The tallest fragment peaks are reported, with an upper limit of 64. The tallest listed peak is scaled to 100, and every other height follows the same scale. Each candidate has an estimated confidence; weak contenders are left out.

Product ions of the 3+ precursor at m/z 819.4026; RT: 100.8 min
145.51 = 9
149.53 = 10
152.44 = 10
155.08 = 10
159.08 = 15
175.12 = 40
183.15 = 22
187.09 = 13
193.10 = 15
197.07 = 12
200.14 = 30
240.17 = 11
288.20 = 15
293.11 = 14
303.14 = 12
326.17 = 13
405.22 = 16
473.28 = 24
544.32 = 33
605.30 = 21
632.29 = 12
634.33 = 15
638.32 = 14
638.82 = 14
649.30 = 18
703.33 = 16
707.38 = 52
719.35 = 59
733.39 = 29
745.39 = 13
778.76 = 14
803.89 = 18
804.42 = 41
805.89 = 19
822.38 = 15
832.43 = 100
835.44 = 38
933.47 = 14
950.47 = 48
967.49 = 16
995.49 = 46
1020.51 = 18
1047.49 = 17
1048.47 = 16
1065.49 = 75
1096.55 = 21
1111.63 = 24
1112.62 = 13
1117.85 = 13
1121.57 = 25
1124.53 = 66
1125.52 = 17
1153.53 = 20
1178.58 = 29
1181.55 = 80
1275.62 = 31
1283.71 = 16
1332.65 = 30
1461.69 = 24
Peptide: (+57.02)-YRVENLYEGPLDDQYANAIR
How sure: 50%
Could also be: YRVE(+57.02)NLYEGPLDDQYANAIR (prob. 20%)
Same sequence; the site is what is uncertain.
Neutral mass: 2455.186 Da
Interpreted peaks, taking the likeliest candidate:
175.12	y1
288.20	y2
473.28	y4
544.32	y5
707.38	y6
835.44	y7
950.47	y8
1065.49	y9
1178.58	y10
1275.62	y11
638.32	y11(2+)
1332.65	y12
1461.69	y13
605.30	b4
719.35	b5
832.43	b6
995.49	b7
1124.53	b8
1181.55	b9
1047.49	y9-18
1048.47	y9-17
193.10	a1
967.49	a7
155.08	GP internal
293.11	YE internal
326.17	PLD internal
638.82	y11(2+) 13C

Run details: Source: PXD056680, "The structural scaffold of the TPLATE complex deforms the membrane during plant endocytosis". Organism(s): Arabidopsis thaliana. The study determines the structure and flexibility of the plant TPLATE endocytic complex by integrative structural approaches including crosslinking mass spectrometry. enzyme=trypsin.